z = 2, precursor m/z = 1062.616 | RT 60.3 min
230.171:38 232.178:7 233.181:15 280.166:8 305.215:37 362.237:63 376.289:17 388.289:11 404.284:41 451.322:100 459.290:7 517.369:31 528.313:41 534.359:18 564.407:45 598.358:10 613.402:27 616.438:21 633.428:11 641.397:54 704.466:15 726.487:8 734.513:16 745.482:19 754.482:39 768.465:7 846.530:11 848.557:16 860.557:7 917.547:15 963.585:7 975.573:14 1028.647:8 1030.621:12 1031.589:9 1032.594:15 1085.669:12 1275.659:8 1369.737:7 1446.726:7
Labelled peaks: 451.32 -> y1 +K(tmtpro) | 598.36 -> y2 +M(ox) | 768.47 -> y4 +AV | 404.28 -> b1 +(tmtpro)-V | 517.37 -> b2 +L | 616.44 -> b3 +V | 745.48 -> b4 +E | 846.53 -> b5 +T | 975.57 -> b6 +E | 1032.59 -> b7 +G | 534.36 -> y2-CH4SO | 633.43 -> y3-CH4SO | 704.47 -> y4-CH4SO | 860.56 -> y6-CH4SO | 1028.65 -> y8-CH4SO | 1085.67 -> y9-CH4SO | 376.29 -> a1 | 1030.62 -> precursor-CH4SO++ | 305.22 -> cleaved tag
Top candidate: (tmtpro)-VLVETEGPAGVAVM(ox)K(tmtpro) (prob. 0.90)
Mods: a TMTpro tag on the N-terminus, oxidation on M14 and a TMTpro tag on K15
Theoretical neutral mass: 2123.2157 Da
Backbone bonds with an ion: 10 of 14
Measured neutral mass: 2123.217 Da

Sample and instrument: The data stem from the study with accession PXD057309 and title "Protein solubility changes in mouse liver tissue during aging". The sample was prepared from Mus musculus. Liver fractions run on short gels, in-gel trypsin digestion, TMT 18-plex labelling, pooled, basic pH reverse-phase offline fractionation, nano C18 acidic LC-MS/MS (90 min) in data-dependent HCD mode. The sample: run type: fraction series; material: liver; fraction: 48. The proteins underwent trypsin digestion. Acquisition: HCD on Orbitrap Exploris 480.